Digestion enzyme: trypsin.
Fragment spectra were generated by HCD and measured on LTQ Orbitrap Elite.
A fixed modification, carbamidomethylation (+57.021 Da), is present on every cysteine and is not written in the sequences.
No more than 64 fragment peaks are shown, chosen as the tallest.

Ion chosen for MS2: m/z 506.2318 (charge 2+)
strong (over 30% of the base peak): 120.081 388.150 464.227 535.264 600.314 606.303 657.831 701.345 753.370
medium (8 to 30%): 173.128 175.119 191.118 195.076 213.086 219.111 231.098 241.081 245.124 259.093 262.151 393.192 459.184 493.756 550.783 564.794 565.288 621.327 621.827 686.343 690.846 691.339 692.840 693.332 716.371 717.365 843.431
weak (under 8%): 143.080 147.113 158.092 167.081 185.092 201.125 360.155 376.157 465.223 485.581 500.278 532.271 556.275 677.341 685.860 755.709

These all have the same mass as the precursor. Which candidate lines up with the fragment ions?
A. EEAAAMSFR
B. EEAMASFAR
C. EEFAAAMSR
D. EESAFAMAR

Candidate C. Counting the matched b and y ions gives 3 for A, 3 for B, 8 for C and 3 for D.

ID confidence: secure
Matched peaks: {"175.12": "y1", "262.15": "y2", "393.19": "y3", "464.23": "y4", "535.26": "y5", "606.30": "y6", "753.37": "y7", "259.09": "b2", "158.09": "y1-17", "245.12": "y2-17", "241.08": "b2-18", "388.15": "b3-18", "459.18": "b4-18", "231.10": "a2", "143.08": "internal AA", "191.12": "internal FA-28", "219.11": "internal FA", "120.08": "imm. F"}